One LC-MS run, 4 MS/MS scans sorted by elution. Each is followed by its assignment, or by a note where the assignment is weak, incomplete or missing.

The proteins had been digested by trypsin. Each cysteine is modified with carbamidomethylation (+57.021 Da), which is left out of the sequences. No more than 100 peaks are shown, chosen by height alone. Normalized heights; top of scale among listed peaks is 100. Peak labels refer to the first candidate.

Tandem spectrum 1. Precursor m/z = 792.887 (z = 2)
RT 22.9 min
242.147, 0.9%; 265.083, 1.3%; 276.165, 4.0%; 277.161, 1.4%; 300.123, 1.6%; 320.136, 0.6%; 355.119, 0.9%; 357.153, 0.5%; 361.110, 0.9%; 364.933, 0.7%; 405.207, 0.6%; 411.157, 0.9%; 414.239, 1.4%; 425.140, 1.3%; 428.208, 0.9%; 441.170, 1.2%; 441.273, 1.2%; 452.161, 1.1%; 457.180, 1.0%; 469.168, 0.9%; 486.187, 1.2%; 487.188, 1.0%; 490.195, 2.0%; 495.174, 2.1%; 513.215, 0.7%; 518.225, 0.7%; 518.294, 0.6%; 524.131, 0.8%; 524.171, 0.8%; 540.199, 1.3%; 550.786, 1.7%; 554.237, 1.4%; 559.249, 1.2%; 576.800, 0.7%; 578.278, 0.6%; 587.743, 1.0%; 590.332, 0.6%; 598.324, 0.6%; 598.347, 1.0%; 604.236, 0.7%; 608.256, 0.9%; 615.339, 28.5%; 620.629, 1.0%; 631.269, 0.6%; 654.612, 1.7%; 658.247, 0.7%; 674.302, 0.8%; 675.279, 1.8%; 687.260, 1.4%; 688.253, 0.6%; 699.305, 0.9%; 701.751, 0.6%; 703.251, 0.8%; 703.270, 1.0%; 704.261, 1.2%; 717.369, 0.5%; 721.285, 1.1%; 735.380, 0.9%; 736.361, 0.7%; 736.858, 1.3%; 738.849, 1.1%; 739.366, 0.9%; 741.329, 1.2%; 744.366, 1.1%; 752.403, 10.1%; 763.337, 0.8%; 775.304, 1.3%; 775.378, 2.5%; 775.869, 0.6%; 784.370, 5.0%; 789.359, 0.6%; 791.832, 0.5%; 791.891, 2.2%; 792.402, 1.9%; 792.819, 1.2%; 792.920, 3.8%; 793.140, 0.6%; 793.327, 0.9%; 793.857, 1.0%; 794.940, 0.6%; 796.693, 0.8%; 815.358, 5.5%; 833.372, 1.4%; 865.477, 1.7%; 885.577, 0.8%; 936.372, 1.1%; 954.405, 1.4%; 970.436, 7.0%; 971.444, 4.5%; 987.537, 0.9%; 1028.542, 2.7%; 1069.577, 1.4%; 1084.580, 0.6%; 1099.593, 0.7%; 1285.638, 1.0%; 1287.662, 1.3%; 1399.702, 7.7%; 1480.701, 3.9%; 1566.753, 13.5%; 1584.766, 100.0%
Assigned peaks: 276.165 (y2 +TR), 405.207 (y3 +E), 518.294 (y4 +L), 615.339 (y5 +P), 752.403 (y6 +H), 865.477 (y7 +I), 1028.542 (y8 +Y), 1099.593 (y9 +A), 1285.638 (y11 +GE), 1399.702 (y12 +N), 300.123 (b3 +NAN), 357.153 (b4 +G), 486.187 (b5 +E), 833.372 (b8 +AYI), 970.436 (b9 +H), 598.324 (y5-NH3), 735.380 (y6-NH3), 469.168 (b5-NH3), 540.199 (b6-NH3), 703.270 (b7-NH3), 815.358 (b8-H2O), 784.370 (precursor-NH3++), 1584.766 (precursor), 971.444 (b9 iso1)
Rank 1: NANGEAYIHPLETR
Assignment confidence: 0.99
Modified residues: none
Share of listed intensity explained: 66%
Bond coverage: 11 of 13
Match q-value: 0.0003

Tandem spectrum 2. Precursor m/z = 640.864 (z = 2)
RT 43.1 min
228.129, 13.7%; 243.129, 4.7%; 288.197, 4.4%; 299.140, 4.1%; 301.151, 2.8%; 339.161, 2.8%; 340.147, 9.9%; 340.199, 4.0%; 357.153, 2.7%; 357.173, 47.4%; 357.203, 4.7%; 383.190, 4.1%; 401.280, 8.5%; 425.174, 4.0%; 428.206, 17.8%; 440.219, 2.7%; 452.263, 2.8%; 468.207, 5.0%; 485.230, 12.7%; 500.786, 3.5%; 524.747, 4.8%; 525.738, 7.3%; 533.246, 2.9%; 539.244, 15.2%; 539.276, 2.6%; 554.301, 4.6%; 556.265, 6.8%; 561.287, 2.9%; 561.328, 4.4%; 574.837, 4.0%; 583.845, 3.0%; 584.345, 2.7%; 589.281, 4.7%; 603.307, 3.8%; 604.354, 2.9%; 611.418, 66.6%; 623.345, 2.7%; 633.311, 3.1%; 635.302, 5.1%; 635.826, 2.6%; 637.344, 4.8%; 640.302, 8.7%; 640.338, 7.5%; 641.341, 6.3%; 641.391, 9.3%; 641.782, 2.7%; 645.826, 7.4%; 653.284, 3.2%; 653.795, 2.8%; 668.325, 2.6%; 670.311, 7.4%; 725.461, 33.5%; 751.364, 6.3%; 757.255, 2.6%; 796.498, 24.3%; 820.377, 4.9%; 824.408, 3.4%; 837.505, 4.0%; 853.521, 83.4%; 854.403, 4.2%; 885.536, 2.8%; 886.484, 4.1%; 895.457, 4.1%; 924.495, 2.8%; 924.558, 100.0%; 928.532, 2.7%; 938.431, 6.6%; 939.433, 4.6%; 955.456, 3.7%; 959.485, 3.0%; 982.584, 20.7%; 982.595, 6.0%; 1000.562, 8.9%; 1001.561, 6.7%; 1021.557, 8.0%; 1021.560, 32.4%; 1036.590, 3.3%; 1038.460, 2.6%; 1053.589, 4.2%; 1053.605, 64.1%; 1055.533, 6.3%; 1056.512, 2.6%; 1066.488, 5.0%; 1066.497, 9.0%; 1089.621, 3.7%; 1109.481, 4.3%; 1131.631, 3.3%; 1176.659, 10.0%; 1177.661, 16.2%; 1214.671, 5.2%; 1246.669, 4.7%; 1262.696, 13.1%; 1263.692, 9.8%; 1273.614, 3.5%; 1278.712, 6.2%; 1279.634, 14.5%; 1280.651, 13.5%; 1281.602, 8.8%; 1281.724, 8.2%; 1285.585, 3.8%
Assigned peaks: 401.280 (y3 +VLR(+14.02)), 611.418 (y5 +PI), 725.461 (y6 +N), 796.498 (y7 +A), 853.521 (y8 +G), 924.558 (y9 +A), 1053.605 (y10 +E), 583.845 (y11++ +L), 228.129 (b2 +NL), 357.173 (b3 +E), 428.206 (b4 +A), 485.230 (b5 +G), 556.265 (b6 +A), 670.311 (b7 +N), 1036.590 (y10-NH3), 574.837 (y11-H2O++), 339.161 (b3-H2O), 340.147 (b3-NH3), 468.207 (b5-NH3), 539.244 (b6-NH3), 653.284 (b7-NH3), 584.345 (y11++ iso1)
Rank 1: NLEAGANPIVLR(+14.02)
Assignment confidence: 0.75

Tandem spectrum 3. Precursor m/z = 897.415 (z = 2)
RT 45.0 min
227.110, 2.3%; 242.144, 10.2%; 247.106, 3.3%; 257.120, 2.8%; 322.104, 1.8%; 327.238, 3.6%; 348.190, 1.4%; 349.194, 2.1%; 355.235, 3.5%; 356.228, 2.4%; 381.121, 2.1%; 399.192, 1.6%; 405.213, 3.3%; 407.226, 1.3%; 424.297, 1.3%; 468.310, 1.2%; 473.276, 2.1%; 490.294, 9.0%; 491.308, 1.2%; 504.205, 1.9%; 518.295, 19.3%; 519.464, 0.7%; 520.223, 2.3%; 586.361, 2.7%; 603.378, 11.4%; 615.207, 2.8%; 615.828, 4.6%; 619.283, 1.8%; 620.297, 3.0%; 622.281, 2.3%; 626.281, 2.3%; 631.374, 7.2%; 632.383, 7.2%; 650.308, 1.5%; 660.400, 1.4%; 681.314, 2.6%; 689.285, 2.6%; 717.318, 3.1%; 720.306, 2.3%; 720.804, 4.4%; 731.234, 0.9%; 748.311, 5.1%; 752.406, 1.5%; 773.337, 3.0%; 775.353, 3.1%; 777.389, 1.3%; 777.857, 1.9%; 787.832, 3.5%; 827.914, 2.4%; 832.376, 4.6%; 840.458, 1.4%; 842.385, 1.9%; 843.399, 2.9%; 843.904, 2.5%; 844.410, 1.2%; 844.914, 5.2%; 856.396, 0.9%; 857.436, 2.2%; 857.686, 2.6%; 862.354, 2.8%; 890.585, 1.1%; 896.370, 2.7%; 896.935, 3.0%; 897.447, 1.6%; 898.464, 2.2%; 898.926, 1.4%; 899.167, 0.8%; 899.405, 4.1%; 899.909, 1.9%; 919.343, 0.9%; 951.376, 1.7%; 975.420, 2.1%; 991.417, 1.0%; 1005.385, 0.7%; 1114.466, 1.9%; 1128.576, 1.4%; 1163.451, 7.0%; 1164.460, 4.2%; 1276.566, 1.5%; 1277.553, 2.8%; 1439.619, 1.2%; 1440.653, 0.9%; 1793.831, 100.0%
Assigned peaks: 227.110 (y2 +AH), 399.192 (y4 +TA), 619.283 (y6 +GY), 748.311 (y7 +E), 862.354 (y8 +N), 991.417 (y9 +E), 1163.451 (y11 +GD), 1276.566 (y12 +I), 1439.619 (y13 +Y), 720.306 (y13++), 355.235 (b4), 518.295 (b5 +Y), 631.374 (b6 +I), 832.376 (y16-NH3++), 327.238 (a4), 1793.831 (precursor), 1164.460 (y11 iso1)
Rank 1: IGAIYIGDENEGYTAAH
Assignment confidence: 0.99
Modified residues: none
Share of listed intensity explained: 50%
Bond coverage: 9 of 16
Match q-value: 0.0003

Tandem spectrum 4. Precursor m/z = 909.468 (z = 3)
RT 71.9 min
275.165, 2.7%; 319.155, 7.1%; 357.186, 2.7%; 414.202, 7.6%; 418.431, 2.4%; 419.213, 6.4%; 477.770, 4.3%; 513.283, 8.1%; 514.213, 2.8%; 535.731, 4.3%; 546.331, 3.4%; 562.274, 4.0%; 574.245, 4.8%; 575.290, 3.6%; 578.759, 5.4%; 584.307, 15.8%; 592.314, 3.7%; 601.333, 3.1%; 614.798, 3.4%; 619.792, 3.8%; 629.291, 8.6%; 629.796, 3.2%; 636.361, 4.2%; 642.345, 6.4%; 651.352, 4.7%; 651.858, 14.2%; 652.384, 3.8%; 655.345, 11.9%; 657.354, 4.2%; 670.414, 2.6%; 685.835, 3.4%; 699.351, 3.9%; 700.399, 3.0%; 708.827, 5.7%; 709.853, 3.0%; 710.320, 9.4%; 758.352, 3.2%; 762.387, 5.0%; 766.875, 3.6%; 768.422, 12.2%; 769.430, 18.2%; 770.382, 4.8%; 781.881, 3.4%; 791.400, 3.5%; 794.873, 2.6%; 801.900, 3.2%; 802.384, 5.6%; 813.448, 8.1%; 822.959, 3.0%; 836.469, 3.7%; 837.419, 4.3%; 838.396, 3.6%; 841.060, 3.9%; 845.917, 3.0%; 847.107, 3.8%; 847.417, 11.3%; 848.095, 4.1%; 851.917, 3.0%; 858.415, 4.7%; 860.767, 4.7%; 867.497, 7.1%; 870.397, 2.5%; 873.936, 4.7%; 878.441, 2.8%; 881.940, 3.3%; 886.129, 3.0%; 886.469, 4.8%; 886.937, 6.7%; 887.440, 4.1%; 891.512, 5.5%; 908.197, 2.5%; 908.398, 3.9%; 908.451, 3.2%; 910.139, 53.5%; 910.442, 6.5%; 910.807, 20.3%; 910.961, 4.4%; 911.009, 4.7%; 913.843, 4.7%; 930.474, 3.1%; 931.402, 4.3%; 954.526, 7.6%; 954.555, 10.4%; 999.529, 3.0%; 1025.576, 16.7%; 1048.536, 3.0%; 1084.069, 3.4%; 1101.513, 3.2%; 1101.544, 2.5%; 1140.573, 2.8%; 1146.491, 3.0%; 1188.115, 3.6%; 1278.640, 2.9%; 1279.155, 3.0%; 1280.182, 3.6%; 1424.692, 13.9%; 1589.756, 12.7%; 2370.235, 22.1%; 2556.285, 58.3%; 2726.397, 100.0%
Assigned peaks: 275.165 (y2 +QK), 584.307 (y5 +THA), 655.345 (y6 +A), 768.422 (y7 +L), 867.497 (y8 +V), 954.526 (y9 +S), 477.770 (y9++), 1025.576 (y10 +A), 513.283 (y10++), 651.352 (y12++ +YL), 813.448 (y16++), 891.512 (y17++ +R), 2370.235 (y23), 2556.285 (y24 +W), 1278.640 (y24++), 357.186 (b3 +AVW), 1101.513 (b10), 794.873 (b15++), 886.937 (b17++ +LA), 930.474 (b18++ +S), 642.345 (y12-H2O++), 619.792 (b12-NH3++), 878.441 (b17-NH3++), 2726.397 (precursor), 601.333 (internal PGAVYL), 887.440 (b17++ iso1)
Rank 1: AVWGFN(-17.03)GTERPGAVYLASVLATHAQK
Assignment confidence: 0.70